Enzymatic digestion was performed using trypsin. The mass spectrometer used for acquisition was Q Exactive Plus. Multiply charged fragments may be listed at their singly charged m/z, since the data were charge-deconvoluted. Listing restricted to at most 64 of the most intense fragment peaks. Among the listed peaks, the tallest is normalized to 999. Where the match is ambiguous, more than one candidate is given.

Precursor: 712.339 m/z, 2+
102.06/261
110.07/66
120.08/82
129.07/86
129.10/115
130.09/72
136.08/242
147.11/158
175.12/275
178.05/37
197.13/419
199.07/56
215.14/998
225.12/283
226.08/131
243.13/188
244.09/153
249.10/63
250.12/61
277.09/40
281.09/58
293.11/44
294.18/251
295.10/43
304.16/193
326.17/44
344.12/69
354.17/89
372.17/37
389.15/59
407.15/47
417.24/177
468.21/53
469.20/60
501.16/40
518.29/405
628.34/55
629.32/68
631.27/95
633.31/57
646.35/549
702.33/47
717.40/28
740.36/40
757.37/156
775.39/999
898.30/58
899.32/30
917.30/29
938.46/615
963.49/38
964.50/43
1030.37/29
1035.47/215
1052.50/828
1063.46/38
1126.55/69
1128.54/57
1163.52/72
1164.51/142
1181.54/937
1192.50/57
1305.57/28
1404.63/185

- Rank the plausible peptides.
  1. EIENYEQTLER (99%)

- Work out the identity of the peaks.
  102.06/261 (a1)
110.07/66 (n/a)
120.08/82 (n/a)
129.07/86 (n/a)
129.10/115 (n/a)
130.09/72 (n/a)
136.08/242 (Imm-Y)
147.11/158 (n/a)
175.12/275 (y1)
178.05/37 (n/a)
197.13/419 (n/a)
199.07/56 (n/a)
215.14/998 (a2)
225.12/283 (b2-H2O)
226.08/131 (int. EN-H2O)
243.13/188 (b2)
244.09/153 (int. EN)
249.10/63 (n/a)
250.12/61 (n/a)
277.09/40 (n/a)
281.09/58 (n/a)
293.11/44 (int. YE)
294.18/251 (n/a)
295.10/43 (n/a)
304.16/193 (y2)
326.17/44 (n/a)
344.12/69 (n/a)
354.17/89 (b3-H2O)
372.17/37 (b3)
389.15/59 (int. ENY-H2O)
407.15/47 (int. ENY)
417.24/177 (y3)
468.21/53 (b4-H2O)
469.20/60 (n/a)
501.16/40 (n/a)
518.29/405 (y4)
628.34/55 (y5-H2O)
629.32/68 (y5-NH3)
631.27/95 (b5-H2O)
633.31/57 (n/a)
646.35/549 (y5)
702.33/47 (n/a)
717.40/28 (n/a)
740.36/40 (n/a)
757.37/156 (y6-H2O)
775.39/999 (y6)
898.30/58 (n/a)
899.32/30 (n/a)
917.30/29 (n/a)
938.46/615 (y7)
963.49/38 (n/a)
964.50/43 (n/a)
1030.37/29 (n/a)
1035.47/215 (y8-NH3)
1052.50/828 (y8)
1063.46/38 (n/a)
1126.55/69 (n/a)
1128.54/57 (n/a)
1163.52/72 (y9-H2O)
1164.51/142 (y9-NH3)
1181.54/937 (y9)
1192.50/57 (n/a)
1305.57/28 (n/a)
1404.63/185 (n/a)